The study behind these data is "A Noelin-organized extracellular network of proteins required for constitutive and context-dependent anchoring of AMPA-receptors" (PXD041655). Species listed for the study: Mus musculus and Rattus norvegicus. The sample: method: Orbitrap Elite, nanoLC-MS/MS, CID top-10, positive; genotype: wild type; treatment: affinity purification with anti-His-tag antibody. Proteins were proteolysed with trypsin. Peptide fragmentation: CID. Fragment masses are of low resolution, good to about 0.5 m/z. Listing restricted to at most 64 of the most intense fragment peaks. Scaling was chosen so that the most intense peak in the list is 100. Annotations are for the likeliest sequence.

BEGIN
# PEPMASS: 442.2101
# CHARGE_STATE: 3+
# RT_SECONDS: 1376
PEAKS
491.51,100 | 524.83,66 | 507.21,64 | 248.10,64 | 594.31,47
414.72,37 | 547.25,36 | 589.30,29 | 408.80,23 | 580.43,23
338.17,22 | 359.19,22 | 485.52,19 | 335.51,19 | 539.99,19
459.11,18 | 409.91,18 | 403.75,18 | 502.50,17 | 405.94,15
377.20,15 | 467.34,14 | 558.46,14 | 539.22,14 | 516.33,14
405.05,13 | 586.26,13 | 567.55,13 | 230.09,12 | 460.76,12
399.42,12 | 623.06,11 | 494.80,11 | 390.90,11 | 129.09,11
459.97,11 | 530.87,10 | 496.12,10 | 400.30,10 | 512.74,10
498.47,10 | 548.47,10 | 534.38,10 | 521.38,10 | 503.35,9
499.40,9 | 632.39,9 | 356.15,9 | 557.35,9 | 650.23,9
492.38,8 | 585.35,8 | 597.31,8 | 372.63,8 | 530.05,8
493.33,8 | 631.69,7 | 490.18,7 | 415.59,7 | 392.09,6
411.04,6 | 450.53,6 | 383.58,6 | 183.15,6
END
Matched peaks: 129.09 = y1-H2O+, 248.10 = y2+, 338.17 = y6++, 377.20 = y3+, 403.75 = y7++, 490.18 = y4+, 524.83 = y9++, 539.22 = b9++, 547.25 = y5+, 589.30 = y10++, 650.23 = b5+
Best candidate: M(+15.99)ENQMKGLETK, 99%
Chemical formula: C53H93N15O20S2 | Calculated mass: 1323.6163 Da | Matched intensity: 26% | Bonds covered: 8 of 10 | Protein match: Noelin (Olfm1, O88998) | Measured neutral mass: 1323.608 Da | Order taken from the database: N3-Q4, T10-K11